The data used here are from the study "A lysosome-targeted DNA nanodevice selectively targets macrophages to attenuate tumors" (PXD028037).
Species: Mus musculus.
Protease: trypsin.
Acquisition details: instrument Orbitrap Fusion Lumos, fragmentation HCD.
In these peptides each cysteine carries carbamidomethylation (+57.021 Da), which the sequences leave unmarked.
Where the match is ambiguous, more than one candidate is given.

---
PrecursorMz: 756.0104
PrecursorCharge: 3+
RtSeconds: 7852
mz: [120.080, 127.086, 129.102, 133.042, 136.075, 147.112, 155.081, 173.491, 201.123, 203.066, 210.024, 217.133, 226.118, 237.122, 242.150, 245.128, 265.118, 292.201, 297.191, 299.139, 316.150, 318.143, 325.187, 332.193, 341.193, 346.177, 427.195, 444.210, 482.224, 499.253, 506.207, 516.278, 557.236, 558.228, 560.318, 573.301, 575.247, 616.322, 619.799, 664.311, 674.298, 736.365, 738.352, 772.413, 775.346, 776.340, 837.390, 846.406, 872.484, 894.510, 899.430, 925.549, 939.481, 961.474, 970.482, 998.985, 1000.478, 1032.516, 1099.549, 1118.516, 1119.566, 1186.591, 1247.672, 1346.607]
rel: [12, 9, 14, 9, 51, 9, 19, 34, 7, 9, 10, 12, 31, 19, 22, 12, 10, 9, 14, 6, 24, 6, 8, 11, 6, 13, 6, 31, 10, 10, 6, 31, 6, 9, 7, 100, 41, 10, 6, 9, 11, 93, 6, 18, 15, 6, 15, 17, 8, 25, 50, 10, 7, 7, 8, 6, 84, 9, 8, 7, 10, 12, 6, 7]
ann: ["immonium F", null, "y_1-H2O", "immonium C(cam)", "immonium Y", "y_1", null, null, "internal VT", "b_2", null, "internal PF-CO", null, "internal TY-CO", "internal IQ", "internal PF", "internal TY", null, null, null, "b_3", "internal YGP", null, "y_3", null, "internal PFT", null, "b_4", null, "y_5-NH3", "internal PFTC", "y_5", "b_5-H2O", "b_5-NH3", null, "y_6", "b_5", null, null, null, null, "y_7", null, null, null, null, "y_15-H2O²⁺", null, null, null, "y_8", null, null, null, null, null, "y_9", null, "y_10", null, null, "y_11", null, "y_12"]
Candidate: SDIQMPFTCSVTYYGPSGQK (confidence 0.99)
Calculated mass: 2265.0082 Da
Mass error: +0.5 ppm
Matched intensity: 67%
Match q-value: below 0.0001
Protein match: CD166 antigen (Alcam, Q61490)
Position in protein: 212-231
Precursor neutral mass: 2265.009 Da
Probable co-eluting peptide: GPAVGIDLGTTYSCVGVFQHGK (3+, m/z 755.04): 155.081 = b_2, 226.118 = b_3, 325.187 = b_4, 341.193 = y_3, 616.322 = y_5, 772.413 = y_7